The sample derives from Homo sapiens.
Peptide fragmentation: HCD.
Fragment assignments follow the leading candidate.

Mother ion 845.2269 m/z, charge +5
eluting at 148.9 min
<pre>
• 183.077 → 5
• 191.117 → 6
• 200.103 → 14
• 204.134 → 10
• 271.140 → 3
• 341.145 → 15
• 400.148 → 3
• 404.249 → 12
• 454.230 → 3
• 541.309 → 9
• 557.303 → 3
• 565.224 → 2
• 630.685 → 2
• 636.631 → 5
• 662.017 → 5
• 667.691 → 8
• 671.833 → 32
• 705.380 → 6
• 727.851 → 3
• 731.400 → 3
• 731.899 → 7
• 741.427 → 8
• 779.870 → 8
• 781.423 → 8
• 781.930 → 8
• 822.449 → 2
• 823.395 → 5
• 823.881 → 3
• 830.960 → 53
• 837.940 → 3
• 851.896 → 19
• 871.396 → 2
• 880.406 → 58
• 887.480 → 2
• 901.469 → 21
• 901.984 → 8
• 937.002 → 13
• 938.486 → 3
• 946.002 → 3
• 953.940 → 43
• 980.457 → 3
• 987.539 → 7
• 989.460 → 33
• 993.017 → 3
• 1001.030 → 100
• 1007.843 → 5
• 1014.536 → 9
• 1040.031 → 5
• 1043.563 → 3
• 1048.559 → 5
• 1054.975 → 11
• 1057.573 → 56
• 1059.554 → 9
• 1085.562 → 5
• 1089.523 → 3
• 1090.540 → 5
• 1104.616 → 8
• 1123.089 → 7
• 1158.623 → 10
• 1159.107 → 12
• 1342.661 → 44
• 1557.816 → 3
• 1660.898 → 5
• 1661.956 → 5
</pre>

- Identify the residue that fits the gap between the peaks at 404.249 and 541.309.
  It works out to 137.060, which fits histidine (H) (residue mass 137.059).

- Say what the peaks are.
  y2+ +GK (204.134) | y4+ +SI (404.249) | y5+ +H (541.309) | y7+ +SL (741.427) | y9+ +LC(cam) (1014.536) | y12+ +PC(cam)A (1342.661) | y12++ (671.833) | y14++ +SE (779.870) | y15++ +S (823.395) | y16++ +G (851.896) | y17++ +G (880.406) | y18++ +F (953.940) | y19++ +A (989.460) | y20++ +M (1054.975) | b2+ +AQ (200.103) | b3+ +A (271.140) | b6+ +TGK (557.303) | b14++ (731.899) | b15++ +V (781.423) | b16+ +V (1660.898) | b16++ (830.960) | b18++ +PD (937.002) | b19++ +Q (1001.030) | b19+++ (667.691) | b20++ +L (1057.573) | b20+++ (705.380) | b21++ +M (1123.089) | b22++ +A (1158.623) | y17-H2O++ (871.396) | y19-H2O++ (980.457) | b2-NH3+ (183.077) | b16-NH3++ (822.449) | b20-H2O++ (1048.559) | int. PDQ (341.145) | int. PDQL (454.230) | b15++ isotope (781.930)

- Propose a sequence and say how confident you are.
    AQATGKPPQYIAVHVVPDQLMAFGGSSEPC(cam)ALC(cam)SLHSIGK 0.99

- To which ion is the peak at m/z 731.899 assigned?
  m/z 731.899 represents b14++, namely the first 14 residues (AQATGKPPQYIAVH), charge 2+.